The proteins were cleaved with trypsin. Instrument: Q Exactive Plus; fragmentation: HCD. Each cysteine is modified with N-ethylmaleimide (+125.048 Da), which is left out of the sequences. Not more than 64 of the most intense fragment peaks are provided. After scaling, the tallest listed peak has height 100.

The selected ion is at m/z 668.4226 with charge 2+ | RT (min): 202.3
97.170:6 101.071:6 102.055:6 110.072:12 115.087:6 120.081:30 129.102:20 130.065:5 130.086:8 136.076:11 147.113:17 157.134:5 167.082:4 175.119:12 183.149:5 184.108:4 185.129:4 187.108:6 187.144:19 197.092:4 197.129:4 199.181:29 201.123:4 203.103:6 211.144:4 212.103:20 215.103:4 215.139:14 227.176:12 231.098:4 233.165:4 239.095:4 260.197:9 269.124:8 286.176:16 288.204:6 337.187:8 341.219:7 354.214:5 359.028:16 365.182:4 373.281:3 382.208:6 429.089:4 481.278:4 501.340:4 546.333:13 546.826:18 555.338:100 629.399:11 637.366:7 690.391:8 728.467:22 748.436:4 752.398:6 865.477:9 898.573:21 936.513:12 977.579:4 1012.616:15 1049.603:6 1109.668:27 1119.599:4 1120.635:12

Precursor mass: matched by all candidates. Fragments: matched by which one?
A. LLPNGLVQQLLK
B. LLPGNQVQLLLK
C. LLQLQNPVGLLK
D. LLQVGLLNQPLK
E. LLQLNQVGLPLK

A, i.e. LLPNGLVQQLLK. Matching b and y ions: 11 for A, 7 for B, 6 for C, 5 for D and 5 for E.

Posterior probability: 0.99
Ion assignments: 101.071 -> Q immonium, 129.102 -> y1-18, 130.086 -> y1-17, 147.113 -> y1, 183.149 -> int. LP-28, 184.108 -> int. PN-28, 199.181 -> a2, 211.144 -> int. LP, 212.103 -> int. PN, 227.176 -> b2, 260.197 -> y2, 269.124 -> int. PNG, 341.219 -> int. LVQ, 373.281 -> y3, 382.208 -> int. LPNG, 481.278 -> int. PNGLV, 501.340 -> y4, 546.826 -> y10-17^2+, 555.338 -> y10^2+, 629.399 -> y5, 728.467 -> y6, 898.573 -> y8, 1012.616 -> y9, 1109.668 -> y10